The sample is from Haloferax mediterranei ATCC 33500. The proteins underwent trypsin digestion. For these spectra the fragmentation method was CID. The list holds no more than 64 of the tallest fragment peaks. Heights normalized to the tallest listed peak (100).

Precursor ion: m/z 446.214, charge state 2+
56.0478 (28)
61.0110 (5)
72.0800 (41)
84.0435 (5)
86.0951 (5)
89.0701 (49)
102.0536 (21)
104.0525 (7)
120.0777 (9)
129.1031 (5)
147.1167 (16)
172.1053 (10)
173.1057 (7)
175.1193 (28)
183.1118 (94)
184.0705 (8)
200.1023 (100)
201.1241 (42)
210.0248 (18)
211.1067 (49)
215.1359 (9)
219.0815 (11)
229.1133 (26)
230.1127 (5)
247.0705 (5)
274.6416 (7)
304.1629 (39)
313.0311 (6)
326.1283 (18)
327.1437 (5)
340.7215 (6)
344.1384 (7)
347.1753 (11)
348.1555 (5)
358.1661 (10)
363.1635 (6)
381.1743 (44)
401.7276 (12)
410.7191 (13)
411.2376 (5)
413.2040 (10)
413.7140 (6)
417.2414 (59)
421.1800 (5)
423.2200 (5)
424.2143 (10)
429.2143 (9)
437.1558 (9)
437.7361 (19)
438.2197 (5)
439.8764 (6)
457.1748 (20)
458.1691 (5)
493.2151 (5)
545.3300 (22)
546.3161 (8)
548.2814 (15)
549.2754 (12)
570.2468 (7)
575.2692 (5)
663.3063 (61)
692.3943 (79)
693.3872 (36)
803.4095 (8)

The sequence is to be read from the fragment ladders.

Precursor m/z 446.214, charge 2+, neutral mass 890.413 Da.

In the y series, reading runs from the C-terminus and begins at water plus a proton (19.018):
y1 175.1193: +156.1015 = R
y2 304.1629: +129.0436 = E
y3 417.2414: +113.0785 = L/I
y4 548.2814: +131.0400 = M
y5 663.3063: +115.0249 = D
What is left from the last y ion to MH+: 228.11 = possibly D + L/I, or E + V

b ladder, read from the N-terminal end, beginning with a proton (1.007):
b2 229.1133: +228.1060 = possibly D + L/I, or E + V, or M + P
b3 344.1384: +115.0251 = D

Result: <228.1060>DMLER, incomplete where a mass is shown. L is written for L/I.

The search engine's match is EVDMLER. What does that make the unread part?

228.1060 = EV (calculated 228.111)
Peptide mass: 890.417 Da (calculated).

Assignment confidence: firm
Fragment annotation: {"immonium V": 72.0800, "immonium E-H2O": 84.0435, "immonium L/I": 86.0951, "a1": 102.0536, "immonium M": 104.0525, "y1": 175.1193, "a2": 201.1241, "b2-H2O": 211.1067, "b2": 229.1133, "y4 2+": 274.6416, "y2": 304.1629, "b3-H2O": 326.1283, "b3": 344.1384, "y3": 417.2414, "b4-H2O": 457.1748, "y4": 548.2814, "b5-H2O": 570.2468, "y5": 663.3063}